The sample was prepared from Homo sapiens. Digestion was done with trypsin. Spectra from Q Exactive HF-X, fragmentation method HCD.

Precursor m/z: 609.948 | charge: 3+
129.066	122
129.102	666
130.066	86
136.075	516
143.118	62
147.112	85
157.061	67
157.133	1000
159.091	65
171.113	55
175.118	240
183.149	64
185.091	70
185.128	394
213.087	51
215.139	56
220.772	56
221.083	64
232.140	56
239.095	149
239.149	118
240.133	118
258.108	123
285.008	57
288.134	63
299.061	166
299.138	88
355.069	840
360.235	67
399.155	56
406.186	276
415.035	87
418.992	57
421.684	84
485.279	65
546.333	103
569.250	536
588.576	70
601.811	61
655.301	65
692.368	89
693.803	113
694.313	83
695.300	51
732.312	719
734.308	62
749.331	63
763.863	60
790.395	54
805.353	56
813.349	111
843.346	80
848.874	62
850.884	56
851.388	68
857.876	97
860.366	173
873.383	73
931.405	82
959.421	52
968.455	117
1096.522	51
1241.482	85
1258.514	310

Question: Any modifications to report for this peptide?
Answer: No, none.

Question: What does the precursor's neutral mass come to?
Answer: 1826.822 Da, from (m/z − 1.00728) × 3.

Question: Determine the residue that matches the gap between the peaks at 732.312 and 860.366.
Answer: The gap amounts to 128.054; the matching residue is glutamine (Q) at residue mass 128.059.

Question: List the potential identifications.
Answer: ALEQKPDDAQYYCQR
ID confidence: 0.99

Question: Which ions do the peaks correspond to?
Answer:
immonium Y: 136.075
a2: 157.133
y1: 175.118
internal PD-CO: 185.091
b2: 185.128
internal PD: 213.087
internal EQ: 258.108
y3: 406.186
y4: 569.250
y11(2+): 693.803
y5: 732.312
y12-NH3(2+): 749.331
y13-H2O(2+): 813.349
y6-NH3: 843.346
y6: 860.366
y7: 931.405
b10: 1096.522
y10-NH3: 1241.482
y10: 1258.514

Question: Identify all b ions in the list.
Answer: b2 and b10.

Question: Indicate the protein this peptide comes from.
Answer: Protein SGT1 homolog (SUGT1, Q9Y2Z0), residues 37 to 51.

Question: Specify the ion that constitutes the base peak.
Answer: m/z 157.133 = a2; the first 2 residues (AL), charge 1+, minus CO.

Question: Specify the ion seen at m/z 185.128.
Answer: The ion b2 accounts for m/z 185.128: the first 2 residues (AL), charge 1+.